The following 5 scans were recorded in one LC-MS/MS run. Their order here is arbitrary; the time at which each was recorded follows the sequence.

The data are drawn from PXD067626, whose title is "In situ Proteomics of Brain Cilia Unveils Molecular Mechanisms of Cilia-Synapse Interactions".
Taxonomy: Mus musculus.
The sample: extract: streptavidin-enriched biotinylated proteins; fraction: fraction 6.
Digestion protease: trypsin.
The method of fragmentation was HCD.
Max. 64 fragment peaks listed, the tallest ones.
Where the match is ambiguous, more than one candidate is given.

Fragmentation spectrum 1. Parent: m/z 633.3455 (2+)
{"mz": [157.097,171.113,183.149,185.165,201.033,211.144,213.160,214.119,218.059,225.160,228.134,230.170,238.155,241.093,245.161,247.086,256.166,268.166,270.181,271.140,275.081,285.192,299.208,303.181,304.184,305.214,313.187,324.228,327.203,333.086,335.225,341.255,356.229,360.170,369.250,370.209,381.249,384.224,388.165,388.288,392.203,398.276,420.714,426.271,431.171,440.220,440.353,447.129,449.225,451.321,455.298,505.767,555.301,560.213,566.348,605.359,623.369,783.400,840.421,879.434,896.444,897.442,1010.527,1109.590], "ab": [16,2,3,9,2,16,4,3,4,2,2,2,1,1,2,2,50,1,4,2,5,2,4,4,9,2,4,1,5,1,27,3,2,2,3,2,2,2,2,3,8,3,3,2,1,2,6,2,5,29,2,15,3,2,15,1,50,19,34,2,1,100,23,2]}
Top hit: GVVLGGC[Carbamidomethyl]GDK[TMTpro]
Match confidence: 99%
Next best: none found
Fragment ions: 897.442 [y6] | 256.166 [b3] | 623.369 [y3] | 840.421 [y5] | 451.321 [y1] | 1010.527 [y7] | 783.400 [y4] | 157.097 [b2] | 505.767 [y7(2+)] | 566.348 [y2] | 185.165 [int VL-CO] | 275.081 [int GGC[Carbamidomethyl]] | 449.225 [y6(2+)] | 327.203 [int VLGG] | 218.059 [int GC[Carbamidomethyl]] | 213.160 [int VL] | 270.181 [int VLG] | 398.276 [a5] | 555.301 [y8(2+)] | 369.250 [b4] | 420.714 [y5(2+)] | 341.255 [a4] | 879.434 [y6-H2O] | 388.165 [int LGGC[Carbamidomethyl]] | 228.134 [int LGG] | 171.113 [int LG] | 305.214 [cleaved tag] | 1109.590 [y8] | 426.271 [b5] | 440.220 [y6-H2O(2+)] | 333.086 [int C[Carbamidomethyl]GD] | 238.155 [b3-H2O] | 605.359 [y3-H2O]
Retention time: 22.9 min

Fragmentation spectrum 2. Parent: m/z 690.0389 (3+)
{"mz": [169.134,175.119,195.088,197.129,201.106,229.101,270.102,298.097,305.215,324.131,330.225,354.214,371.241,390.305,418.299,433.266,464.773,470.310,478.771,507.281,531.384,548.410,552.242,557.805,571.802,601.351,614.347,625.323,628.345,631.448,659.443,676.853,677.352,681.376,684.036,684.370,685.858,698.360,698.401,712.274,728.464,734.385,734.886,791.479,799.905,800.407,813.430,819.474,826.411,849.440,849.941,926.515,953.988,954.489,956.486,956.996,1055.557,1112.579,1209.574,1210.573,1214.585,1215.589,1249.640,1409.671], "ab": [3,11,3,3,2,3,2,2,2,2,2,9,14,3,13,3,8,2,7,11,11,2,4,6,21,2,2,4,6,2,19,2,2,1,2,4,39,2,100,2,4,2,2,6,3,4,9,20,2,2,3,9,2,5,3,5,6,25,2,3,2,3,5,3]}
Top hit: [TMTpro]-ILQC[Carbamidomethyl]HGELDPMVPVR
Match confidence: 99%
Next best: none found
Fragment ions: 698.401 [y6] | 685.858 [b9(2+)] | 1112.579 [y10] | 571.802 [b7(2+)] | 819.474 [b4] | 659.443 [b3] | 371.241 [y3] | 418.299 [b1] | 507.281 [b6(2+)] | 531.384 [b2] | 175.119 [y1] | 354.214 [y3-NH3] | 926.515 [y8] | 813.430 [y7] | 478.771 [b5(2+)] | 1055.557 [y9] | 628.345 [b8(2+)] | 791.479 [a4] | 1249.640 [y11] | 684.370 [precursor-NH3(3+)] | 800.407 [b11(2+) 13C] | 625.323 [y11(2+)] | 799.905 [b11(2+)] | 169.134 [int VP-CO] | 390.305 [a1] | 197.129 [int VP] | 849.941 [b12(2+) 13C] | 229.101 [int PM] | 195.088 [int HG] | 1409.671 [y12] | 849.440 [b12(2+)] | 470.310 [y4] | 270.102 [int C[Carbamidomethyl]H-CO] | 298.097 [int C[Carbamidomethyl]H] | 734.886 [b10(2+) 13C] | 684.036 [precursor-H2O(3+)] | 734.385 [b10(2+)] | 677.352 [b9-H2O(2+) 13C] | 676.853 [b9-H2O(2+)] | 305.215 [cleaved tag] | 201.106 [int PM-CO] | 601.351 [y5] | 631.448 [a3] | 324.131 [int HGE] | 681.376 [y6-NH3]
Retention time: 68.5 min

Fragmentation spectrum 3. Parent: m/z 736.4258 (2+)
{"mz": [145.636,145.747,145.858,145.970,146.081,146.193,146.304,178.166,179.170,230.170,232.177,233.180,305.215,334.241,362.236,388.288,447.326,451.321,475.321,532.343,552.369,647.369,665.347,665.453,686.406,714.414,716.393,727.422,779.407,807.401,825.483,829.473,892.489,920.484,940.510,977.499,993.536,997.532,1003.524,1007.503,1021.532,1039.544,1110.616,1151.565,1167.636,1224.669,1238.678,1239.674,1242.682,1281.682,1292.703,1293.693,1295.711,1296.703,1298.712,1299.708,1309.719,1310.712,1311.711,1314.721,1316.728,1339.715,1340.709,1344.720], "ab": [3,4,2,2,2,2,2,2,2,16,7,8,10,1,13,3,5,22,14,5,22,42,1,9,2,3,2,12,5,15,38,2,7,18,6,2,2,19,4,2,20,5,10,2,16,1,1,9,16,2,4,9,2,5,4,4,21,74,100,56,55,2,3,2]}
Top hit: [TMTpro]-GLGDC[Carbamidomethyl]LTK[TMTpro]
Match confidence: 99%
Next best: none found
Fragment ions: 647.369 [b4] | 825.483 [y4] | 451.321 [y1] | 552.369 [y2] | 1021.532 [b7] | 997.532 [y6] | 920.484 [b6] | 807.401 [b5] | 475.321 [b2] | 362.236 [b1] | 727.422 [precursor-H2O(2+)] | 305.215 [cleaved tag] | 1110.616 [y7] | 665.453 [y3] | 892.489 [a6] | 940.510 [y5] | 532.343 [b3] | 779.407 [a5] | 447.326 [a2] | 1003.524 [b7-H2O] | 993.536 [a7] | 334.241 [a1]
Retention time: 42.1 min

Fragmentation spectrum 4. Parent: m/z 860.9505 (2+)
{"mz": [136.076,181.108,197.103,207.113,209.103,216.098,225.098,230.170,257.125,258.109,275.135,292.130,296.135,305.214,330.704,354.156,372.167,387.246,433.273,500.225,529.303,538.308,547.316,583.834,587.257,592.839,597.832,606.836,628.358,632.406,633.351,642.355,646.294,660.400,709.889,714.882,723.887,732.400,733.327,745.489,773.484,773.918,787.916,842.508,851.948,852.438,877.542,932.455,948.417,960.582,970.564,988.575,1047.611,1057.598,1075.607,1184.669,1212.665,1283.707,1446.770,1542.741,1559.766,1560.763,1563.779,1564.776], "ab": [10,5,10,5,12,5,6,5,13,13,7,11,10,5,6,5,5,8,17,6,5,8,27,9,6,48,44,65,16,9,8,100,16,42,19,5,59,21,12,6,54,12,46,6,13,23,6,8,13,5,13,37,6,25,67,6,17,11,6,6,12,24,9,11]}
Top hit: [TMTpro]-QNLLSQSHAYQQ
Match confidence: 99%
Next best: none found
Fragment ions: 642.355 [b9(2+)] | 1075.607 [b7] | 606.836 [b8(2+)] | 723.887 [b10(2+)] | 773.484 [b4] | 787.916 [b11(2+)] | 597.832 [b8-H2O(2+)] | 660.400 [b3] | 988.575 [b6] | 547.316 [b2] | 1057.598 [b7-H2O] | 852.438 [precursor-NH3(2+)] | 1212.665 [b8] | 433.273 [b1] | 646.294 [y5] | 970.564 [b6-H2O] | 258.109 [y2-NH3] | 948.417 [y8] | 851.948 [precursor-H2O(2+)] | 257.125 [y2-H2O] | 209.103 [int HA] | 733.327 [y6] | 292.130 [int YQ] | 1283.707 [b9] | 197.103 [int SH-CO] | 136.076 [Imm-Y] | 296.135 [int SHA] | 632.406 [a3] | 633.351 [b9-H2O(2+)] | 275.135 [y2] | 1184.669 [a8] | 225.098 [int SH] | 1446.770 [b10] | 745.489 [a4] | 1047.611 [a7] | 500.225 [int HAYQ] | 842.508 [b5-H2O] | 181.108 [int HA-CO] | 960.582 [a6] | 216.098 [int SQ] | 529.303 [b2-H2O] | 305.214 [cleaved tag] | 372.167 [int HAY] | 714.882 [b10-H2O(2+)]
Retention time: 32.1 min

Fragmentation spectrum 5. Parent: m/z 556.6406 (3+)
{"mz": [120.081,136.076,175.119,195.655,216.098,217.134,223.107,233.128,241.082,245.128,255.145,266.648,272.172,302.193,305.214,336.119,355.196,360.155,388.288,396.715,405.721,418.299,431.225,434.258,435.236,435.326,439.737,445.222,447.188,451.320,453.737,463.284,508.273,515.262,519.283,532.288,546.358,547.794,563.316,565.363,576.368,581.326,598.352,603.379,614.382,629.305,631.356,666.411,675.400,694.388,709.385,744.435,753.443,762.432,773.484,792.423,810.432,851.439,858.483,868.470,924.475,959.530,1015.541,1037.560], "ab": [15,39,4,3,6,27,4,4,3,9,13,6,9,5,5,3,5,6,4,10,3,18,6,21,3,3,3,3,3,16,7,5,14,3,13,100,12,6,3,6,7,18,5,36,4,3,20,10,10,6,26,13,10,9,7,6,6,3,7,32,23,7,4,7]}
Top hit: [TMTpro]-EFQTNLVPYPR
Match confidence: 99%
Next best: none found
Fragment ions: 532.288 [y4] | 136.076 [Imm-Y] | 709.385 [b3] | 924.475 [b5] | 434.258 [b1] | 631.356 [y5] | 581.326 [b2] | 120.081 [Imm-F] | 744.435 [y6] | 255.145 [y2-NH3] | 272.172 [y2] | 1037.560 [b6] | 959.530 [y8] | 858.483 [y7] | 216.098 [int TN] | 810.432 [b4] | 266.648 [y4(2+)] | 792.423 [b4-H2O] | 305.214 [cleaved tag] | 175.119 [y1] | 435.236 [y3] | 563.316 [b2-H2O] | 515.262 [y4-NH3]
Retention time: 63.1 min